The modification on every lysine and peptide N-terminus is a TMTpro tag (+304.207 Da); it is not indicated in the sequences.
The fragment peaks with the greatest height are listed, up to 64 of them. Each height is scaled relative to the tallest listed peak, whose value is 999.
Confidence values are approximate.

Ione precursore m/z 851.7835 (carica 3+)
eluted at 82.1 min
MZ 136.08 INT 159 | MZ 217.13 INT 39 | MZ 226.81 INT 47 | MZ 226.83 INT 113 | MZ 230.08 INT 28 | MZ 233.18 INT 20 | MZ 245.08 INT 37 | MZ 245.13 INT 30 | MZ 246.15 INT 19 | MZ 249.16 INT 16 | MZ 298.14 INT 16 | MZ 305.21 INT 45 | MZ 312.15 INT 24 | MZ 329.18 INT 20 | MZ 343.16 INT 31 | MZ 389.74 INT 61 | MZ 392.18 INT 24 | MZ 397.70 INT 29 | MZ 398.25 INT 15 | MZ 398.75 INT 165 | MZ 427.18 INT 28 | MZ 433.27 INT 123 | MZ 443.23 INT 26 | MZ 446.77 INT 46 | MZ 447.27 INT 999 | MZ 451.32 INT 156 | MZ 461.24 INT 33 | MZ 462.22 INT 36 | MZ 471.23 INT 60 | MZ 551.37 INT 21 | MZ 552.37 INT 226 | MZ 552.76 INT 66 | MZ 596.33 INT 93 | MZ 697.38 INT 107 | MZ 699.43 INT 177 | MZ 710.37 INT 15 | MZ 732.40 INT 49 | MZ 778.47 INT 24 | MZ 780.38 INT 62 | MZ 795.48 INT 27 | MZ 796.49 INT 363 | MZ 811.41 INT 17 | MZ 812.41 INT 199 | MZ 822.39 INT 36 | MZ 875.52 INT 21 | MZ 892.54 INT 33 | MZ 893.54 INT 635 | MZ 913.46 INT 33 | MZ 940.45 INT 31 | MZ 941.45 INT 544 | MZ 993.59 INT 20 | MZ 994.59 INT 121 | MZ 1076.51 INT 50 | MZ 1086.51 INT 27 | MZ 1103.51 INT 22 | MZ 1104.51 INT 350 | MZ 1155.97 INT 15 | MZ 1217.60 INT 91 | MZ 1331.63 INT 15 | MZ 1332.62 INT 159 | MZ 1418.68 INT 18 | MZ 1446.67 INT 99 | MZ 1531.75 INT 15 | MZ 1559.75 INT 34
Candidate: QYTDEYLDNITPPFTK (prob. 99%)
Formula: C105[13C]14H179N21[15N]4O36
Mass error: -0.4 ppm
Bonds covered: 15 of 15
Ions assigned: 136.08 imm(Y) | 217.13 int. PF-CO | 230.08 int. DN | 245.08 int. DE | 245.13 int. PF | 305.21 intact tag | 329.18 int. NIT | 343.16 int. LDN | 389.74 y4-H2O++ | 392.18 int. YLD | 398.75 y4++ | 433.27 b1 | 443.23 int. TPPF | 447.27 y5++ | 451.32 y1 | 552.37 y2 | 596.33 b2 | 697.38 b3 | 699.43 y3 | 778.47 y4-H2O | 796.49 y4 | 812.41 b4 | 875.52 y5-H2O | 893.54 y5 | 913.46 a5 | 941.45 b5 | 994.59 y6 | 1076.51 a6 | 1086.51 b6-H2O | 1104.51 b6 | 1217.60 b7 | 1332.62 b8 | 1418.68 a9 | 1446.67 b9 | 1531.75 a10 | 1559.75 b10

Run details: Cleavage enzyme: trypsin. Spectrometer: Orbitrap Fusion Lumos.